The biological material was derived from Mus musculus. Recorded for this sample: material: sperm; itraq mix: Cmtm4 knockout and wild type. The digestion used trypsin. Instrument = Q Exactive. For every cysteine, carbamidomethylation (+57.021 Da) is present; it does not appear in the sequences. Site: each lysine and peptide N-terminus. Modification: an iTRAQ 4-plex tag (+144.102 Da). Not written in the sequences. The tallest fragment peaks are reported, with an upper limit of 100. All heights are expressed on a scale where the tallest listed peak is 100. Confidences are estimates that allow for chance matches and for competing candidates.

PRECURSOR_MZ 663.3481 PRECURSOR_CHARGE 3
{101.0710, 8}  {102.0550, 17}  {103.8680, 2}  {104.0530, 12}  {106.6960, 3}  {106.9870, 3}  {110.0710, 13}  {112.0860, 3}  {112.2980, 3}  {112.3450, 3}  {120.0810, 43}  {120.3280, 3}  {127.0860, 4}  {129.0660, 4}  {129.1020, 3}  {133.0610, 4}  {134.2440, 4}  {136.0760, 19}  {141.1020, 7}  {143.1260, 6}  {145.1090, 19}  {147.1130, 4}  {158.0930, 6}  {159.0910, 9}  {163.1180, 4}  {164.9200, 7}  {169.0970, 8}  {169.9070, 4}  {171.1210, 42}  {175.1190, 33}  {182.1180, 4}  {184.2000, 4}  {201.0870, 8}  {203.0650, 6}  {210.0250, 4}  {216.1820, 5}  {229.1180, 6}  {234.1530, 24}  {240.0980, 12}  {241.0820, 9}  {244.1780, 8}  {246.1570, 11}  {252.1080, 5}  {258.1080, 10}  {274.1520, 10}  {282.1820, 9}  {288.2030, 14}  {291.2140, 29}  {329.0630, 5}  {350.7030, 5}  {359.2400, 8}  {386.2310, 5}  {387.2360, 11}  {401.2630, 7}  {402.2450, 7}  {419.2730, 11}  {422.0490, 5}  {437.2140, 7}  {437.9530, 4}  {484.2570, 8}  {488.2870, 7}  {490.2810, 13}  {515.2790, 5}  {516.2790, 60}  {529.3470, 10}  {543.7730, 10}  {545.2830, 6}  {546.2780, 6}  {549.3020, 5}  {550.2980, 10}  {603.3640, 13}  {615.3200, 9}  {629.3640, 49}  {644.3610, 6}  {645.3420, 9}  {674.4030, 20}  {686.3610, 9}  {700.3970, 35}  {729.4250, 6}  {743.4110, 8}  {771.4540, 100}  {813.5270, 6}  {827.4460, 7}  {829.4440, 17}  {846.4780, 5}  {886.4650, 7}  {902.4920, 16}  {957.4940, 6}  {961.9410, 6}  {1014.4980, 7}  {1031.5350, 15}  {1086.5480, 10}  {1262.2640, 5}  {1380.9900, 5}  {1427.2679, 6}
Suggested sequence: EIEIAEQEMPALMALR
Confidence: 0.99
Modified residues: only the fixed ones; Formula: C83[13C]3H146N21[15N]O27S2; Precursor mass error: -0.8 ppm; Intensity explained: 54%; Bond coverage: 15 of 15; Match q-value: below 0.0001; Protein: Putative adenosylhomocysteinase 3 (Ahcyl2, Q68FL4); Species: Mus musculus; Measured neutral mass: 1987.022 Da
Assignments: immonium Q 101.0710; immonium E 102.0550; immonium M 104.0530; immonium R-NH3 112.0860; int. PA-CO 141.1020; intact tag 145.1090; y(1)-NH3 158.0930; int. PA 169.0970; y(1) 175.1190; int. AE 201.0870; int. EQ-H2O 240.0980; a(1) 246.1570; int. EQ 258.1080; b(1) 274.1520; int. PAL 282.1820; y(2) 288.2030; y(3) 359.2400; y(7) 2+ 386.2310; b(2) 387.2360; int. PALMA 484.2570; a(3) 488.2870; y(4) 490.2810; b(3) 516.2790; y(5) 603.3640; b(4) 629.3640; y(6) 674.4030; b(5) 700.3970; y(7) 771.4540; b(6) 829.4440; y(8) 902.4920; b(7) 957.4940; y(9) 1031.5350; b(8) 1086.5480